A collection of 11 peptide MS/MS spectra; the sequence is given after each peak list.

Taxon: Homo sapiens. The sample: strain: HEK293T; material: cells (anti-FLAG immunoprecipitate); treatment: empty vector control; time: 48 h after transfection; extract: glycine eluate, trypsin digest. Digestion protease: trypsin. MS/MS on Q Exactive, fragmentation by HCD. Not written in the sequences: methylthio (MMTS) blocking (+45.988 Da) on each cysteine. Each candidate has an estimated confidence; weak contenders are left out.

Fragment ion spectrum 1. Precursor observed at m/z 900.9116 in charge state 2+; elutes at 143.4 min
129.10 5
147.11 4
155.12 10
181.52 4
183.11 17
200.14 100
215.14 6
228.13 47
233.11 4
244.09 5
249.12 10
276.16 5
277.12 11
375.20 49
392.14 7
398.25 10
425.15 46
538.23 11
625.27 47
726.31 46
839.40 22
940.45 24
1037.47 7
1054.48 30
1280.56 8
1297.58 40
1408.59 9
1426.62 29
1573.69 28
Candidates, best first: {"NLFEDQNTLTSICEK": "secure, 99%"}
What each peak is: {"y1-H2O": 129.10, "y1": 147.11, "a2": 200.14, "TL internal": 215.14, "b2": 228.13, "DQ internal": 244.09, "FE-CO internal": 249.12, "y2": 276.16, "FE internal": 277.12, "b3": 375.20, "FED internal": 392.14, "y3": 425.15, "y4": 538.23, "y5": 625.27, "y6": 726.31, "y7": 839.40, "y8": 940.45, "y9-NH3": 1037.47, "y9": 1054.48, "y11-NH3": 1280.56, "y11": 1297.58, "y12": 1426.62, "y13": 1573.69}

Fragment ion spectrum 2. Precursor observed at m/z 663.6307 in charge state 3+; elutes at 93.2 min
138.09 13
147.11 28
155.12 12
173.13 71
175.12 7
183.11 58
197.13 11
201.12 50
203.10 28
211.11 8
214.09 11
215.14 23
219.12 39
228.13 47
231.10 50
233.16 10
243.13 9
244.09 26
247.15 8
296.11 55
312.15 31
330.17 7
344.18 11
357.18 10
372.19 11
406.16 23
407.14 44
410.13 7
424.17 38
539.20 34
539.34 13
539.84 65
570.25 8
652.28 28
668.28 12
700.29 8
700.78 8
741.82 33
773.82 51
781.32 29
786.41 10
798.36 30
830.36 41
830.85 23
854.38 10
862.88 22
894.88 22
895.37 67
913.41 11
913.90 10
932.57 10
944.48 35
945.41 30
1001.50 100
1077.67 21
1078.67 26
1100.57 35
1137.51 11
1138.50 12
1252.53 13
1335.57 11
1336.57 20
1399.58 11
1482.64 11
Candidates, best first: {"VTELFM[+15.9949]DNKNELDQCK": "secure, 99%"}
What each peak is: {"y1": 147.11, "a2": 173.13, "b2-H2O": 183.11, "b2": 201.12, "EL-CO internal": 215.14, "EL internal": 243.13, "NE internal": 244.09, "y2": 296.11, "b3-H2O": 312.15, "b3": 330.17, "TEL internal": 344.18, "NEL internal": 357.18, "KNE internal": 372.19, "y3-H2O": 406.16, "y3-NH3": 407.14, "y3": 424.17, "y4": 539.20, "y5": 652.28, "y11 2+": 700.29, "y12-CH4SO 2+": 741.82, "y12 2+": 773.82, "y6": 781.32, "y13 2+": 830.36, "y14-CH4SO 2+": 862.88, "y14 2+": 894.88, "y7": 895.37, "y15-CH4SO 2+": 913.41, "y15 2+": 945.41, "y9": 1137.51, "y10": 1252.53, "y11-CH4SO": 1335.57, "y11": 1399.58, "y12-CH4SO": 1482.64}

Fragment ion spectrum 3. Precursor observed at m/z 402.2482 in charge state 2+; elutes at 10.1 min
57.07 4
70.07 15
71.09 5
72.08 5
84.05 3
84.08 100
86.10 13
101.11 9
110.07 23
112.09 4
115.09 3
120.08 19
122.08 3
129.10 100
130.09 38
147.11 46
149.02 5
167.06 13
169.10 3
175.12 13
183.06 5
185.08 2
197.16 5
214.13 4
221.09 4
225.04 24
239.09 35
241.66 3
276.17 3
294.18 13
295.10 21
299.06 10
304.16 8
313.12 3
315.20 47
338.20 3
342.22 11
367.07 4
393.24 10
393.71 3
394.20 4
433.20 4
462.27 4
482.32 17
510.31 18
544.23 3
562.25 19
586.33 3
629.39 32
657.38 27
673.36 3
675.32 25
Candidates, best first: {"GRKPAFK": "probable, 95%"}
What each peak is: {"imm P": 70.07, "imm K-NH3": 84.08, "imm K": 101.11, "imm R-NH3": 112.09, "imm F": 120.08, "y1-H2O": 129.10, "y1-NH3": 130.09, "y1": 147.11, "b2": 214.13, "y2-H2O": 276.17, "y2": 294.18, "b3": 342.22, "parent-H2O 2+": 393.24, "y4": 462.27, "a5": 482.32, "b5": 510.31, "a6": 629.39, "b6": 657.38}

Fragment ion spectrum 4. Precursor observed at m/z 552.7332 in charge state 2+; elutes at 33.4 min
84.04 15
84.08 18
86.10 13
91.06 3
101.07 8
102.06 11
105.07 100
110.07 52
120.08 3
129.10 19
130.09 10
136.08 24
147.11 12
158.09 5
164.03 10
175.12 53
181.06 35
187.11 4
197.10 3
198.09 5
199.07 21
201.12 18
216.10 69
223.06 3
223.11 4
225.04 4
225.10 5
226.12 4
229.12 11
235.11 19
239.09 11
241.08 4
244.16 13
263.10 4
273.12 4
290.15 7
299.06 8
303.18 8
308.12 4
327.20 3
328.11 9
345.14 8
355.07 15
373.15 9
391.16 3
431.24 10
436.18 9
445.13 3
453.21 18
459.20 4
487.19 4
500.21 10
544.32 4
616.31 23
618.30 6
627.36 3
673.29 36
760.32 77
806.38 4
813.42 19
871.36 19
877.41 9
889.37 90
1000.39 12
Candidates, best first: {"SQESGYYDR": "secure, 99%"}
What each peak is: {"imm E-H2O": 84.04, "imm Q": 101.07, "imm E": 102.06, "imm Y": 136.08, "y1-NH3": 158.09, "y1": 175.12, "b2-H2O": 198.09, "b2-NH3": 199.07, "b2": 216.10, "y2-NH3": 273.12, "y2": 290.15, "SGY internal": 308.12, "b3-NH3": 328.11, "b3": 345.14, "y3-NH3": 436.18, "y3": 453.21, "y8-H2O 2+": 500.21, "y5": 673.29, "y6": 760.32, "y7-H2O": 871.36, "y7": 889.37, "y8-NH3": 1000.39}

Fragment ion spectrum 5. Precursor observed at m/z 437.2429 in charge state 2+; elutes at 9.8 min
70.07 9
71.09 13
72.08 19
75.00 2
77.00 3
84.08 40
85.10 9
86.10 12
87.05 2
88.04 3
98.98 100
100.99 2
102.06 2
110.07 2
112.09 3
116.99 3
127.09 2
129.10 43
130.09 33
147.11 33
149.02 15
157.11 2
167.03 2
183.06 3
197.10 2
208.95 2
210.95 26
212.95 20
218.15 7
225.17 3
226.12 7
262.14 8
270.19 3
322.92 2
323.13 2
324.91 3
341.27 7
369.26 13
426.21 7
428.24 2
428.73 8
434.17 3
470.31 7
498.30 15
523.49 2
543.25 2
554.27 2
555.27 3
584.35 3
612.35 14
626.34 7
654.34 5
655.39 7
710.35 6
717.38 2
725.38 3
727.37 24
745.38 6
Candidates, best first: {"RIVENDK": "secure, 99%"}
What each peak is: {"imm V": 72.08, "imm K-NH3": 84.08, "imm L/I": 86.10, "imm N": 87.05, "imm D": 88.04, "imm E": 102.06, "imm R-NH3": 112.09, "y1-H2O": 129.10, "y1-NH3": 130.09, "y1": 147.11, "y2": 262.14, "b2": 270.19, "a3": 341.27, "b3": 369.26, "parent-H2O 2+": 428.24, "parent-NH3 2+": 428.73, "a4": 470.31, "b4": 498.30, "a5": 584.35, "b5": 612.35, "b6-NH3": 710.35, "y6": 717.38, "b6": 727.37}

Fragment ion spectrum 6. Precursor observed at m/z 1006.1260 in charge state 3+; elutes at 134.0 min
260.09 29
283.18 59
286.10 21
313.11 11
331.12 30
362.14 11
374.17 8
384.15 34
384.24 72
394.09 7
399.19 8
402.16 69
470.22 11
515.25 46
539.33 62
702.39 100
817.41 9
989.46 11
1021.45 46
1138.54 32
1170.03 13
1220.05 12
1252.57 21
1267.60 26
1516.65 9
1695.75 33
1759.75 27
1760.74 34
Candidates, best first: {"SGDAAIVDM[+15.9949]VPGKPM[+15.9949]CVESFSDYPPLGR": "probable, 90%"}
What each peak is: {"b3": 260.09, "PGK internal": 283.18, "b4-H2O": 313.11, "b4": 331.12, "VDM[+15.9949] internal": 362.14, "a5": 374.17, "b5-H2O": 384.15, "PM[+15.9949]C internal": 394.09, "b5": 402.16, "b6": 515.25, "y5": 539.33, "y6": 702.39, "y7": 817.41, "y18-CH4SO 2+": 989.46, "y18 2+": 1021.45, "y10": 1138.54, "y11": 1267.60, "y15-CH4SO": 1695.75, "y15": 1759.75, "y15 iso1": 1760.74}

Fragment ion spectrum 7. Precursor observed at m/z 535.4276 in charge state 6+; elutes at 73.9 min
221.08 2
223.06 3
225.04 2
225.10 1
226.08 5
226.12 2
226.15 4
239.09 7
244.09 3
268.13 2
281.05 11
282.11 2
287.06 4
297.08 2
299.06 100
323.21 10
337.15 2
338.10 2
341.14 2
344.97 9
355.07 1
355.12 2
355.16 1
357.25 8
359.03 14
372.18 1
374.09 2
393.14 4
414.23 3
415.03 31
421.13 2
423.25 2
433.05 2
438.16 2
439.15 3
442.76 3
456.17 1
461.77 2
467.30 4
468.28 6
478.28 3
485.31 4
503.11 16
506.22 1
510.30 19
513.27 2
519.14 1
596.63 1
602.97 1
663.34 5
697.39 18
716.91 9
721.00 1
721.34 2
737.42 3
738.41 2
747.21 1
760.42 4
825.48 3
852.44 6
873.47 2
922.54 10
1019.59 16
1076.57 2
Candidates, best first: {"SLENETLNKEEDCHSPTSKPPKPDQPLK": "probable, 90%"}
What each peak is: {"KPP internal": 323.21, "PDQ internal": 341.14, "y3": 357.25, "NKE internal": 372.18, "CHS internal": 374.09, "PTSK internal": 414.23, "y8 2+": 461.77, "y4-H2O": 467.30, "y4-NH3": 468.28, "y13 3+": 478.28, "y4": 485.31, "y9 2+": 510.30, "PPKPDQ internal": 663.34, "y6": 697.39, "y13 2+": 716.91, "y14 2+": 760.42, "y7": 825.48, "y8": 922.54, "y9": 1019.59}

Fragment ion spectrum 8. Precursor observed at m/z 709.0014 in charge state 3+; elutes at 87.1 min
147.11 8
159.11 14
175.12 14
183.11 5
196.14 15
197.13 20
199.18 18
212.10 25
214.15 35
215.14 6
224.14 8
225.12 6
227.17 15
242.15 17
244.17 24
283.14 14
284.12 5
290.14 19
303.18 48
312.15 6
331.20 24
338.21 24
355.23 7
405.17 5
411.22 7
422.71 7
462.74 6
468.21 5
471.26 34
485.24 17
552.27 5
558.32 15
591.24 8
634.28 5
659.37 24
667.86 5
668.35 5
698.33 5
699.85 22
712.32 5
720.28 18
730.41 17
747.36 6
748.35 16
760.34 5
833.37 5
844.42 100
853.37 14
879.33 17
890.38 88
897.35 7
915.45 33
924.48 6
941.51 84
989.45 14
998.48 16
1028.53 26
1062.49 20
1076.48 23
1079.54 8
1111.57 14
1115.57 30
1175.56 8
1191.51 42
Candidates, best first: {"QISSSSTGCLSSPNATVQSPK": "secure, 99%"}
What each peak is: {"y1": 147.11, "PN internal": 212.10, "a2": 214.15, "b2-H2O": 224.14, "b2-NH3": 225.12, "b2": 242.15, "y2": 244.17, "PNA internal": 283.14, "b3-NH3": 312.15, "y3": 331.20, "y9-NH3 2+": 462.74, "y9 2+": 471.26, "b5-H2O": 485.24, "y5": 558.32, "y6": 659.37, "y7": 730.41, "b8": 748.35, "b9-H2O": 879.33, "b9": 897.35, "y9-NH3": 924.48, "y9": 941.51, "y10": 1028.53, "y11": 1115.57}

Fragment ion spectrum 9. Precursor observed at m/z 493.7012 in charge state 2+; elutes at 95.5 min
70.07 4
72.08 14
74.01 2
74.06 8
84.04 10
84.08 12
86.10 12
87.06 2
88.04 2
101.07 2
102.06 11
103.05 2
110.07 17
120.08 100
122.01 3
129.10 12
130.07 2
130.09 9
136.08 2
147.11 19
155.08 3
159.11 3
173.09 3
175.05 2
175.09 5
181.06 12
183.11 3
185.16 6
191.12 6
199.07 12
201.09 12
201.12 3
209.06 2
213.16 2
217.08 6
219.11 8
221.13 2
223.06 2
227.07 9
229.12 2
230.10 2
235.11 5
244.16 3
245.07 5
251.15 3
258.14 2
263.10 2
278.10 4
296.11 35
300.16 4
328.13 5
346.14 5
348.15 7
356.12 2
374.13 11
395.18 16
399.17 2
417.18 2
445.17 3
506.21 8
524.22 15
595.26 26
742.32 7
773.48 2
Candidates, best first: {"EDFAEVCK": "secure, 99%"}
What each peak is: {"imm V": 72.08, "imm E-H2O": 84.04, "imm K-NH3": 84.08, "imm D": 88.04, "a1": 102.06, "imm F": 120.08, "y1-H2O": 129.10, "y1-NH3": 130.09, "y1": 147.11, "AE-CO internal": 173.09, "FA-CO internal": 191.12, "AE internal": 201.09, "EV-CO internal": 201.12, "a2": 217.08, "FA internal": 219.11, "b2-H2O": 227.07, "EV internal": 229.12, "DF-CO internal": 235.11, "b2": 245.07, "DF internal": 263.10, "y2-H2O": 278.10, "y2": 296.11, "AEV internal": 300.16, "FAE internal": 348.15, "b3-H2O": 374.13, "y3": 395.18, "b4-H2O": 445.17, "y4-H2O": 506.21, "y4": 524.22, "y5": 595.26, "y6": 742.32}

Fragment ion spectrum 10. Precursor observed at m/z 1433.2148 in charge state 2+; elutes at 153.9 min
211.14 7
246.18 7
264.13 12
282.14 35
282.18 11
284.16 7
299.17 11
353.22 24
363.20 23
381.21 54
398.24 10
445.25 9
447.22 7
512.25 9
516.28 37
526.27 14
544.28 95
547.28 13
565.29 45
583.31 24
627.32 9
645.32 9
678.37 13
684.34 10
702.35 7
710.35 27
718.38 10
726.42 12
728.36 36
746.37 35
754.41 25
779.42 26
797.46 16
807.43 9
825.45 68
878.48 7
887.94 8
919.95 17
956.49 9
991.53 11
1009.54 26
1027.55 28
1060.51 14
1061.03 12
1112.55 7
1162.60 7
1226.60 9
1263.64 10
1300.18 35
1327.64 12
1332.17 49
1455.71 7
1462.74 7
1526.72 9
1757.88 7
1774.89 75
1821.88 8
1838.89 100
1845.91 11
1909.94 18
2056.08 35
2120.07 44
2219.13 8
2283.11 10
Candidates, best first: {"TTPPSVYPLAPGSAAQTNSM[+15.9949]VTLGCLVK": "secure, 99%"}
What each peak is: {"PL internal": 211.14, "y2": 246.18, "b3-H2O": 282.14, "PLA internal": 282.18, "PSV internal": 284.16, "PPSV internal": 381.21, "YPLA internal": 445.25, "PSVY internal": 447.22, "PGSAAQ internal": 512.25, "PPSVY internal": 544.28, "y5": 565.29, "b6": 583.31, "y6": 678.37, "a7": 718.38, "b7-H2O": 728.36, "b7": 746.37, "y7": 779.42, "y8": 878.48, "y18-CH4SO 2+": 887.94, "y18 2+": 919.95, "b9": 956.49, "b10-H2O": 1009.54, "b10": 1027.55, "y21 2+": 1060.51, "y10": 1112.55, "y11-CH4SO": 1162.60, "y11": 1226.60, "y12-CH4SO": 1263.64, "y12": 1327.64, "y26 2+": 1332.17, "y13": 1455.71, "y14-CH4SO": 1462.74, "y14": 1526.72, "y18-CH4SO": 1774.89, "y18-NH3": 1821.88, "y18": 1838.89, "y19-CH4SO": 1845.91, "y19": 1909.94, "y21": 2120.07, "y22-CH4SO": 2219.13, "y22": 2283.11}

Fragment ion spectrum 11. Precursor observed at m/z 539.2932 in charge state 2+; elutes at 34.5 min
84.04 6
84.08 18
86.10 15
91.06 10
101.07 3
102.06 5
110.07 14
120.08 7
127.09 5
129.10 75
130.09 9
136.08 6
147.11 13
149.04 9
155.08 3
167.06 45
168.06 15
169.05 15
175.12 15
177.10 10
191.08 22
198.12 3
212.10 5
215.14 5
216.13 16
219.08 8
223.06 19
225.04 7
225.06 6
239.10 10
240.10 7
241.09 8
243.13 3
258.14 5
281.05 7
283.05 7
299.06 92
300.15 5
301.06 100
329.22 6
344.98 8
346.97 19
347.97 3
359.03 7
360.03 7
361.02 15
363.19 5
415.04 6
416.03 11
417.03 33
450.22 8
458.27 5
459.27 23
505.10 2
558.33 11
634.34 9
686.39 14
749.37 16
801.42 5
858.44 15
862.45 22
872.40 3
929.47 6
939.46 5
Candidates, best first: {"SKIDALSSEK": "probable, 90%"}
What each peak is: {"imm E-H2O": 84.04, "imm K-NH3": 84.08, "imm L/I": 86.10, "imm E": 102.06, "y1-H2O": 129.10, "y1-NH3": 130.09, "y1": 147.11, "b2-H2O": 198.12, "b2": 216.13, "b5 2+": 258.14, "b3": 329.22, "y3": 363.19, "y4": 450.22, "y6": 634.34, "y7": 749.37, "y8": 862.45}